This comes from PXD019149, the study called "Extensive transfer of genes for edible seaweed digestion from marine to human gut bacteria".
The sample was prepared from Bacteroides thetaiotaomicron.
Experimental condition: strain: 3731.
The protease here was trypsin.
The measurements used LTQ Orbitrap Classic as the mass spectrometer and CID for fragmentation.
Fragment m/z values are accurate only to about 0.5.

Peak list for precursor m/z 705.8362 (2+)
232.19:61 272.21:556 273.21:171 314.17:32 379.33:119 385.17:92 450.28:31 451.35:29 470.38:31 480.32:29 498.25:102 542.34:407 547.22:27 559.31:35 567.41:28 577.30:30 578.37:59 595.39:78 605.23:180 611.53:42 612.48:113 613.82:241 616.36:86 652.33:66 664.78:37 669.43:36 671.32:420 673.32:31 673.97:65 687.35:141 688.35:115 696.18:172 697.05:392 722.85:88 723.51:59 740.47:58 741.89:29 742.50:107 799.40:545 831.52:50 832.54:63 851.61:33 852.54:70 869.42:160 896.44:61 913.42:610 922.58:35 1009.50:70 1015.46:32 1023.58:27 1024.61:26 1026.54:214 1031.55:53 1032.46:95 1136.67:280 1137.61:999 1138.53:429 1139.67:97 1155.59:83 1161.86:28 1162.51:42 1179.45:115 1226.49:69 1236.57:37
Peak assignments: 232.19 y2 +GR, 379.33 y3 +M[Oxidation], 542.34 y4 +Y, 671.32 y5 +E, 742.50 y6 +A, 799.40 y7 +G, 913.42 y8 +N, 1026.54 y9 +L, 1155.59 y10 +E, 578.37 y10(2+), 1226.49 y11 +A, 613.82 y11(2+), 385.17 b4, 498.25 b5 +L, 612.48 b6 +N, 669.43 b7 +G, 740.47 b8 +A, 869.42 b9 +E, 1032.46 b10 +Y, 1179.45 b11 +M[Oxidation], 1236.57 b12 +G, 896.44 y8-NH3, 1009.50 y9-NH3, 480.32 b5-H2O, 595.39 b6-NH3, 652.33 b7-NH3, 723.51 b8-NH3, 851.61 b9-H2O, 852.54 b9-NH3, 1015.46 b10-NH3, 1162.51 b11-NH3, 470.38 a5, 697.05 prec-H2O(2+)
Best match: AIAELNGAEYM[Oxidation]GR
Chance of being right: 0.99
Modifications: oxidation on M11
Chemical formula: C59H95N17O21S
Calculated mass: 1409.6609 Da
Precursor mass error: -2.2 ppm
Explained intensity: 54%
Cleavages seen: 11 of 12
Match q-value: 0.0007
Precursor neutral mass: 1409.658 Da
Order not fixed by the main ion series: A1-I2